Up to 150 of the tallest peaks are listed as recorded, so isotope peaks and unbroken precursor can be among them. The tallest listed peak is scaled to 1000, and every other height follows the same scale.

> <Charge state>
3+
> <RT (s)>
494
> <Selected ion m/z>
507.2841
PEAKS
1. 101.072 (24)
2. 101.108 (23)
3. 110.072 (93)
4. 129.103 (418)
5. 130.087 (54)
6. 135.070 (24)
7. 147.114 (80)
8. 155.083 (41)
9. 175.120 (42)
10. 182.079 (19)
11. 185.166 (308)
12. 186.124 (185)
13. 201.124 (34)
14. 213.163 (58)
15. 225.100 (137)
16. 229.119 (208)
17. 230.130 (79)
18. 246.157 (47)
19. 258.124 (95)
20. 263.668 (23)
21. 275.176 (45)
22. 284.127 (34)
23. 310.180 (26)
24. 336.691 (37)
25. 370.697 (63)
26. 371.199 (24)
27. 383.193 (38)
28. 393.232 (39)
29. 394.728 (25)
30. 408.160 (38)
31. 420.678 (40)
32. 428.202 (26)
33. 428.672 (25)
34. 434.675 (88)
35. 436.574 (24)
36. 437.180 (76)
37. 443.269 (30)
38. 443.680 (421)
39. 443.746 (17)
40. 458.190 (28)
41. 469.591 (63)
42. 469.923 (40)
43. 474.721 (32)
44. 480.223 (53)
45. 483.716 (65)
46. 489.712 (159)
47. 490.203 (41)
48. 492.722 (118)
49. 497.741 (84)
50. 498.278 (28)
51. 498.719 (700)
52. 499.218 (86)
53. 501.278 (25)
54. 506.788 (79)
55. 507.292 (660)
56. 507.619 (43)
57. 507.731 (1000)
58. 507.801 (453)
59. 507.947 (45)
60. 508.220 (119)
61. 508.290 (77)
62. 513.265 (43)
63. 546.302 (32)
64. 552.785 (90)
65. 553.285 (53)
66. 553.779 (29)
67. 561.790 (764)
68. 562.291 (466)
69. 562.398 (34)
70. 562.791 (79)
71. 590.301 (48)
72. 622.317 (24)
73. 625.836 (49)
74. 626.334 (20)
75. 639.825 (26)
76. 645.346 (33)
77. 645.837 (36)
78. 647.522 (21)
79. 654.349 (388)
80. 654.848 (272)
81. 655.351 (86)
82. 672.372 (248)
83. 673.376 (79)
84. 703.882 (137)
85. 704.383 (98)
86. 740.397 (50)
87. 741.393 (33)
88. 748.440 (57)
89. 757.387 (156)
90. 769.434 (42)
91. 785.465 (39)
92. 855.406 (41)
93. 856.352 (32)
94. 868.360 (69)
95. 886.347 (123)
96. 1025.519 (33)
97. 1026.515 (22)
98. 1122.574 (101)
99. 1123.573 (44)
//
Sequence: LVGKPGLDGHDRGAK
ID confidence: almost certain, 99%
Modified residues: none
Error: +2.5 ppm
Matched intensity: 39%
Source protein: Methylmalonyl-CoA mutase C-terminal domain protein (DEACI_1923, A0A8S0W7Y1)
Residues: 9-23
Taxon: Acididesulfobacillus acetoxydans
Precursor neutral mass: 1518.830 Da
Termini: one end was not made by the enzyme
Order not fixed by the main ion series: G6-L7, G9-H10, D11-R12, G13-A14
Assignments:
147.114	y1
275.176	y3
546.302	y5
740.397	y7
370.697	y7 2+
855.406	y8
428.202	y8 2+
1025.519	y10
513.265	y10 2+
1122.574	y11
561.790	y11 2+
625.836	y12 2+
654.349	y13 2+
703.882	y14 2+
469.591	y14 3+
213.163	b2
129.103	y1-H2O
130.087	y1-NH3
201.124	y2-NH3
552.785	y11-H2O 2+
645.346	y13-H2O 2+
645.837	y13-NH3 2+
185.166	a2
501.278	precursor-H2O 3+
383.193	internal PGLD
101.108	Imm-K
110.072	Imm-H
371.199	y7 2+ isotope
469.923	y14 3+ isotope
553.285	y11-H2O 2+ isotope
562.291	y11 2+ isotope
562.791	y11 2+ 2nd isotope
626.334	y12 2+ isotope
654.848	y13 2+ isotope
655.351	y13 2+ 2nd isotope
704.383	y14 2+ isotope
1026.515	y10 isotope
1123.573	y11 isotope

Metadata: Source species: Acididesulfobacillus acetoxydans. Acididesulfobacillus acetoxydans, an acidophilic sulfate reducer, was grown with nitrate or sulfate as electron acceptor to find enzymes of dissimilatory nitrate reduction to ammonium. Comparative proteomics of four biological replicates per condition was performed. Sample conditions: strain: DSM 29876; material: cells; medium: anoxic basal medium with glycerol and yeast extract; time: mid-exponential phase; treatment: sulfate as electron acceptor (20 mM sulfate). Digestion of the proteins employed trypsin. Run on Orbitrap Exploris 480, fragmented with HCD.